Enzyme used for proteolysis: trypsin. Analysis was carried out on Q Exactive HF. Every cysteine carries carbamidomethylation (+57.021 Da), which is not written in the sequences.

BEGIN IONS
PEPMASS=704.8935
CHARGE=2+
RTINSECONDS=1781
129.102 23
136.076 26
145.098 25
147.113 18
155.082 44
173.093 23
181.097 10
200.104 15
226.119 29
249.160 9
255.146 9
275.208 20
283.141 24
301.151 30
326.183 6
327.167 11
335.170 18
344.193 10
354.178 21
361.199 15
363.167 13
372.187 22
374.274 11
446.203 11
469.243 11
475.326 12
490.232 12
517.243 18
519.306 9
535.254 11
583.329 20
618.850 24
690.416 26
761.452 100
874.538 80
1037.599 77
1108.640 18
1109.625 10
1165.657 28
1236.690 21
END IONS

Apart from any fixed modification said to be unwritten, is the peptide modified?
No.

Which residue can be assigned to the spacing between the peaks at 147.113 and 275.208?
The match is lysine (K): gap 128.095, residue mass 128.095.

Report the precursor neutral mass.
M = (m/z − 1.00728) × 2 = 1407.772 Da.

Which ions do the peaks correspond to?
| m/z | ion |
|---|---|
| 147.113 | y1 +K |
| 275.208 | y2 +K |
| 374.274 | y3 +V |
| 475.326 | y4 +T |
| 690.416 | y6 +SQ |
| 761.452 | y7 +A |
| 874.538 | y8 +I |
| 1037.599 | y9 +Y |
| 519.306 | y9^2 |
| 1108.640 | y10 +A |
| 1165.657 | y11 +G |
| 583.329 | y11^2 |
| 1236.690 | y12 +A |
| 618.850 | y12^2 |
| 173.093 | b2 +AT |
| 301.151 | b4 +AG |
| 372.187 | b5 +A |
| 535.254 | b6 +Y |
| 129.102 | y1-18 |
| 155.082 | b2-18 |
| 226.119 | b3-18 |
| 283.141 | b4-18 |
| 354.178 | b5-18 |
| 517.243 | b6-18 |
| 145.098 | a2 |
| 344.193 | a5 |
| 200.104 | int. AGA |
| 363.167 | int. AGAY |
| 136.076 | imm Y |

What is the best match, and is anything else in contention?
ATAGAYIASQTVKK
How sure: 0.99

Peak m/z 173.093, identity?
Peak m/z 173.093 -> b2: the first 2 residues (AT), charge 1+.

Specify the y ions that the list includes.
y1, y2, y3, y4, y6, y7, y8, y9, y10, y11 and y12.

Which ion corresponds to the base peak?
What appears at m/z 761.452 is y7, namely the last 7 residues (ASQTVKK), charge 1+.

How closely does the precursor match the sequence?
Calculated m/z 704.8934 implies an error of +0.2 ppm.